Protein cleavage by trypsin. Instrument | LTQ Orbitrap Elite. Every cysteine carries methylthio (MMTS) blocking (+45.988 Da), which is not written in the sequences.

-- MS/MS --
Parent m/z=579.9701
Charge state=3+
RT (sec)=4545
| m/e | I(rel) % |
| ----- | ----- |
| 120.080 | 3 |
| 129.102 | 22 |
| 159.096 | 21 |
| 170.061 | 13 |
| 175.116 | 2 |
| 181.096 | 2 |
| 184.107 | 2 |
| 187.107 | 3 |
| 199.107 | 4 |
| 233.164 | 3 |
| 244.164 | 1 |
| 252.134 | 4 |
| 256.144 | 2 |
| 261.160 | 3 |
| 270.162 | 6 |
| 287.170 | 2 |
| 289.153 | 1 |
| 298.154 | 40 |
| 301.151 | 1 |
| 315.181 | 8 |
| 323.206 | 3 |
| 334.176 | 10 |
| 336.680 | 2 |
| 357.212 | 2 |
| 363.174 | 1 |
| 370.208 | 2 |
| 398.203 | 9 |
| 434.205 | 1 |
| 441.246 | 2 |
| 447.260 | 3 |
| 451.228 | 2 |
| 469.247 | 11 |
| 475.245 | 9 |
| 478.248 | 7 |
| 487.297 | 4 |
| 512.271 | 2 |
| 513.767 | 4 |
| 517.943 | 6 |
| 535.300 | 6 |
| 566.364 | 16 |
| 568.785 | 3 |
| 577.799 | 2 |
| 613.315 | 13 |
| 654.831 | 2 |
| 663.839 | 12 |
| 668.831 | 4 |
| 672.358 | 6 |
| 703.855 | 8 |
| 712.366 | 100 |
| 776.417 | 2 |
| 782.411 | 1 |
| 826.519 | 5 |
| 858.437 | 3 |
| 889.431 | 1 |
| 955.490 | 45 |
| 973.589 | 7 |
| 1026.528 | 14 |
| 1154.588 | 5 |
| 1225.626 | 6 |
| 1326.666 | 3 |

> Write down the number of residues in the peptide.
14 amino acid residues.

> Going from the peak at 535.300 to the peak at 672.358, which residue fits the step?
Gap: 137.058 | Match: histidine (H) | Residue mass: 137.059

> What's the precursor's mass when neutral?
Result 1736.888 Da; calc: (m/z − 1.00728) × 3.

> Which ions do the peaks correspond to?
y7 (955.490), b2-NH3 (298.154), y8 (1026.528), y10(2+) (613.315), y11(2+) (663.839), internal PTAQ (398.203), y12(3+) (475.245), y12-NH3(2+) (703.855), b2 (315.181), y7(2+) (478.248), y10 (1225.626), y5 (672.358), y13(3+) (517.943), y4 (535.300), y9 (1154.588), y8(2+) (513.767), internal PT (199.107), imm. F (120.080), y6 (858.437), y11 (1326.666), y9(2+) (577.799), y11-H2O(2+) (654.831), y13(2+) (776.417), y1 (175.116), internal PT-H2O (181.096), y5(2+) (336.680), internal TAQ (301.151)

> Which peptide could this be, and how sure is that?
#1 WKPTAQAPWHNVFR (0.99)